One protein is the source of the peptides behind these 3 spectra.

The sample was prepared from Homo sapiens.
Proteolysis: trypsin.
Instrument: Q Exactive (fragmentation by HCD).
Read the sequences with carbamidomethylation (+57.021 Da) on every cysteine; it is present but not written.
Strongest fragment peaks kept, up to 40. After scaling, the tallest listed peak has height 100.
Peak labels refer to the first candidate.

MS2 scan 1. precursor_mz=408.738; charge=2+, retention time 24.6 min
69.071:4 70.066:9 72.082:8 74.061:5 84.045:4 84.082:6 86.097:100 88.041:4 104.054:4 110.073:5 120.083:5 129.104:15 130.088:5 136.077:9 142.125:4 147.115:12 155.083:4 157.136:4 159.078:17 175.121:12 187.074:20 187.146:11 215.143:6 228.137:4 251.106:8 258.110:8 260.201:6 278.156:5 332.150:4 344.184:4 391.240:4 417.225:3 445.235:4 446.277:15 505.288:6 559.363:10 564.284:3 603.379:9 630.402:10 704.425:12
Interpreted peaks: {"immonium L/I": 86.10, "b2": 187.07, "a2": 159.08, "y4": 446.28, "y1": 175.12, "y5": 559.36, "y6": 630.40, "b3": 258.11, "a1": 88.04}
Peptide matches: {"DAALSALR": "95%"}

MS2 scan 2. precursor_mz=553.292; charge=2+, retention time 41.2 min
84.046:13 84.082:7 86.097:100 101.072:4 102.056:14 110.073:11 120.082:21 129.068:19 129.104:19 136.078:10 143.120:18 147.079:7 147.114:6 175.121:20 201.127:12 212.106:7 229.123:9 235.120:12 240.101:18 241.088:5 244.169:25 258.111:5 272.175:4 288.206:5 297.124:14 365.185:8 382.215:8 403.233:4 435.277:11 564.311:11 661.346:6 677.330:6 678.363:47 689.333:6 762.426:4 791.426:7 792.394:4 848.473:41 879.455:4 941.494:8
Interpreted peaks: {"immonium L/I": 86.10, "y5": 678.36, "y7": 848.47, "immonium F": 120.08, "y1": 175.12, "b2-H2O": 240.10, "a1": 102.06, "b3-H2O": 297.12, "immonium E-H2O": 84.05, "y3": 435.28, "y2": 288.21, "b2": 258.11, "immonium Q": 101.07}
Peptide matches: {"EQGINEFLR": "99%"}

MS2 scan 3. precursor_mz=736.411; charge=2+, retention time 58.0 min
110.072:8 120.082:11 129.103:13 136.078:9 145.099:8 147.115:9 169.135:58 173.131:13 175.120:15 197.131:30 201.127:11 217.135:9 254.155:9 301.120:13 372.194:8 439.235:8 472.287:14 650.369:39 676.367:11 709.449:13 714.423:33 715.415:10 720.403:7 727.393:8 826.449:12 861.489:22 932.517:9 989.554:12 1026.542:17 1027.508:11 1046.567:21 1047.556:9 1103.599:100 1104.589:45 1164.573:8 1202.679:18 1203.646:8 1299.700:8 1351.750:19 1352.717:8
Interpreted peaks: {"y11": 1103.60, "y13++": 650.37, "y6": 714.42, "y7": 861.49, "y10": 1046.57, "y12": 1202.68, "y1": 175.12, "y9": 989.55, "immonium F": 120.08, "y8": 932.52, "y13": 1299.70, "a2": 145.10, "y14-H2O": 1352.72, "precursor-H2O++": 727.39, "int(PVGGGA)": 439.24}
Peptide matches: {"TAPVGGGAFPTIVER": "99%"}

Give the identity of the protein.
Protein disulfide-isomerase A6 (PDIA6, Q15084).

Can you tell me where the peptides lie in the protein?
DAALSALR (125-132), EQGINEFLR (378-386), TAPVGGGAFPTIVER (395-409).

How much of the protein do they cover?
7% of the protein: 32 of 440 residues.